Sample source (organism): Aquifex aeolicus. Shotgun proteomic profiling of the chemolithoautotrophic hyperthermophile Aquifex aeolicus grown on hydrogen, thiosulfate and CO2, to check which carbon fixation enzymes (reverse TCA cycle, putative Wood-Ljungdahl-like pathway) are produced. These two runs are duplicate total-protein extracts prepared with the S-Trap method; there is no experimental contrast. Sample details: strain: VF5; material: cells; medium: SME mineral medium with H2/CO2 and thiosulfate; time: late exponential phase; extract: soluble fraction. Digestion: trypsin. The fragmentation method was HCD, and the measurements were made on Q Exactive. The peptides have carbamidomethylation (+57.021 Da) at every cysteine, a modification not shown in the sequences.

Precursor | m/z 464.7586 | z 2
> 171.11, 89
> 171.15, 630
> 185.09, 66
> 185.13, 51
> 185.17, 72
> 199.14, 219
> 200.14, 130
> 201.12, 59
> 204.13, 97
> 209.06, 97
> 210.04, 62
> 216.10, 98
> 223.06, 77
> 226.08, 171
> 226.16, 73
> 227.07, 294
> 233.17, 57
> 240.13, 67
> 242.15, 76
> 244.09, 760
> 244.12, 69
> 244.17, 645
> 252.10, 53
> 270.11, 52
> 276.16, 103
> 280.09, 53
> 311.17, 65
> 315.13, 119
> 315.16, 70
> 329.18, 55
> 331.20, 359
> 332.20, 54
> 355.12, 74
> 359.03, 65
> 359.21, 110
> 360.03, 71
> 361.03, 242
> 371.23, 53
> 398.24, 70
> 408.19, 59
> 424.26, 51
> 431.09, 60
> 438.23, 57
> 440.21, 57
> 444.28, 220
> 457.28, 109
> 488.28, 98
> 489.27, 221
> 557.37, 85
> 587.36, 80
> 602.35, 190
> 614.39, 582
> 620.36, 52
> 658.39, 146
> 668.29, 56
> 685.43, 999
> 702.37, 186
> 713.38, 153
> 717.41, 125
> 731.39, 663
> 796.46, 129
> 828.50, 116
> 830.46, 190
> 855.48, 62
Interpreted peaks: 685.43 -> y7; 244.09 -> b2; 244.17 -> y2; 614.39 -> y6; 331.20 -> y3; 227.07 -> b2-17; 444.28 -> y4; 226.08 -> b2-18; 796.46 -> y8-17; 315.13 -> b3; 216.10 -> a2; 171.11 -> internal GI; 557.37 -> y5; 242.15 -> internal AGI; 355.12 -> b4-17; 226.16 -> y2-18; 398.24 -> y8-18(2+); 185.09 -> internal SP; 201.12 -> internal LS; 371.23 -> internal GILS
Assignment: DQAGILSPK
Certainty: 75%
Next best: DQAGLLSPK [25%]
Observed mass: 927.503 Da
Further peaks fit a co-eluting peptide: VVELGGVEK/2 at m/z 465.27, with 199.14 -> b2; 276.16 -> y2; 489.27 -> y5; 602.35 -> y6; 731.39 -> y7; 830.46 -> y8